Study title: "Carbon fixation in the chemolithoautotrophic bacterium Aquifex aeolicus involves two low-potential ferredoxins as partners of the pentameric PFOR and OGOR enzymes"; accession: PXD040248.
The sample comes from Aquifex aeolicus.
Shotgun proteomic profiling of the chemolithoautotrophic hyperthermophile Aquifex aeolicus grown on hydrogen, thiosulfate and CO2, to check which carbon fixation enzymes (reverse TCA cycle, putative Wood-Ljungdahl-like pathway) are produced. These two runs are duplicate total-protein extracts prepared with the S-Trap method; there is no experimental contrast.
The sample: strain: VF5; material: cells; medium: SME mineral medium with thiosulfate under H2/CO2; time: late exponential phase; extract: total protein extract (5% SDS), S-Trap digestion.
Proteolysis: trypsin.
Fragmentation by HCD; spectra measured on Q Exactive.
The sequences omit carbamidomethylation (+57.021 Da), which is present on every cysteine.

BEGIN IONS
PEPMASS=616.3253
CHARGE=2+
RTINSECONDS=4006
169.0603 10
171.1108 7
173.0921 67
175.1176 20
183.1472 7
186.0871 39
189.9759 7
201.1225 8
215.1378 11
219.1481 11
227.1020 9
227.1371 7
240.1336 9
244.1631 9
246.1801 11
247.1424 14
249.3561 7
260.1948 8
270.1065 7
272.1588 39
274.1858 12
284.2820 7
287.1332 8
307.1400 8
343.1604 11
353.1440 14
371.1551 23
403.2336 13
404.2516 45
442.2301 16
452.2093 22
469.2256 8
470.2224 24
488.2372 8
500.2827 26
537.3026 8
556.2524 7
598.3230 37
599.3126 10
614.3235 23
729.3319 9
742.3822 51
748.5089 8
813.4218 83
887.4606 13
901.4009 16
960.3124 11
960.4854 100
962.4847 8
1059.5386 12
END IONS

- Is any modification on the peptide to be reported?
  No.

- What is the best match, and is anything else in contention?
  TAVFAQNPEVR
How sure: confident, 99%
Next best: none close

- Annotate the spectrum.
  960.4854: y8, 813.4218: y7, 173.0921: b2, 742.3822: y6, 272.1588: b3, 500.2827: y4, 614.3235: y5, 175.1176: y1, 247.1424: int(VF), 403.2336: y3, 1059.5386: y9, 274.1858: y2, 219.1481: int(VF-CO), 227.1020: int(PE), 244.1631: a3, 171.1108: int(AV)

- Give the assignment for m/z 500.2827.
  m/z 500.2827 is y4: the last 4 residues (PEVR), charge 1+.